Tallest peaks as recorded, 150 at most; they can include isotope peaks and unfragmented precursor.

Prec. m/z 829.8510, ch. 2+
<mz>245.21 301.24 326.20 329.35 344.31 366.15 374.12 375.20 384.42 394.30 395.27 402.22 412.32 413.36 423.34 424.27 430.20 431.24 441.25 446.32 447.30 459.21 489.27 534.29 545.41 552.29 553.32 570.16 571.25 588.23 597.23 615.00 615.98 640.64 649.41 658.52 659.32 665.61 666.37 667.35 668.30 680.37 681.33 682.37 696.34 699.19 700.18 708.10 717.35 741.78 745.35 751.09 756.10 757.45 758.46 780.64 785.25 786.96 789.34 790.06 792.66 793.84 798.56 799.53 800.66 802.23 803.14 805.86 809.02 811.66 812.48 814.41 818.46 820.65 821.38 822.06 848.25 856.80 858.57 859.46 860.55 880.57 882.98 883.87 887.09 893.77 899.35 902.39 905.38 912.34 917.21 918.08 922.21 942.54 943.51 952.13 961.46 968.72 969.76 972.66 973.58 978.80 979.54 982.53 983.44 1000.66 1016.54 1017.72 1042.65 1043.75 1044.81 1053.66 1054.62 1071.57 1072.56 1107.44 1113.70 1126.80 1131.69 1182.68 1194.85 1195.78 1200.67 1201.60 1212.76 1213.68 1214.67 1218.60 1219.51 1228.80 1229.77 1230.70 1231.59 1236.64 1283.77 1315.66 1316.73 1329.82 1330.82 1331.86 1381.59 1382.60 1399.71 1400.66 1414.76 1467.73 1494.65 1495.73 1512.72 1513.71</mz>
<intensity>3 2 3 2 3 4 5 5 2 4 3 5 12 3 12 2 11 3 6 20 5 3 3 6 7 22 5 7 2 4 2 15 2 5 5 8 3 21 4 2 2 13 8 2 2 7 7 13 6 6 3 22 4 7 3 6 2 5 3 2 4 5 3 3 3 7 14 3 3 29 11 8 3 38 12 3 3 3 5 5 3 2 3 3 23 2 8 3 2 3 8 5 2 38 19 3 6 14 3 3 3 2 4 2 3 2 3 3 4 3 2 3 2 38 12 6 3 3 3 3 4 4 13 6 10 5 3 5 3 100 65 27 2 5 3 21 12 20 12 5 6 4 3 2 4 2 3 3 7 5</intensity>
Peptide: EDVDEEDFQEYLK, confident, 99%
Explained intensity: 29% | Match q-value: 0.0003 | Protein's organism: Chlamydomonas reinhardtii | Observed mass: 1657.687 Da | Stretches of unproven order: E1-D2, D7-F8, Y11-K13
Annotated peaks: 942.54 is y7+ | 820.65 is precursor-H2O++ | 1071.57 is y8+ | 552.29 is y4+ | 1315.66 is y10+ | 943.51 is y7+ isotope | 708.10 is y11++ | 1200.67 is y9+ | 680.37 is y5+ | 1072.56 is y8+ isotope | 1316.73 is y10+ isotope | 423.34 is y3+ | 658.52 is y10++ | 814.41 is b7-H2O+ | 1381.59 is b11-H2O+ | 441.25 is b4-H2O+ | 717.35 is b6+ | 1201.60 is y9+ isotope | 961.46 is b8-H2O+ | 1107.44 is b9+ | 1218.60 is b10-H2O+ | 553.32 is y4+ isotope | 588.23 is b5+ | 1414.76 is y11+ | 1495.73 is b12-NH3+ | 1494.65 is b12-H2O+ | 344.31 is b3+ | 326.20 is b3-H2O+ | 245.21 is b2+ | 459.21 is b4+ | 424.27 is y3+ isotope

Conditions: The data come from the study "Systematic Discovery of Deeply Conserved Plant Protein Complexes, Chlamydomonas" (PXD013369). The biological source of the sample is Chlamydomonas reinhardtii. Conditions of this sample: run type: fraction series; strain: UTEX 2337 (cell wall-less); material: whole cells; extract: nuclear extract (CelLytic PN kit); method: size exclusion fractionation (BioSep-SEC-s4000), Orbitrap Fusion; fraction: 34. Protease for the digest: trypsin. Fragment tolerance: 0.5 m/z.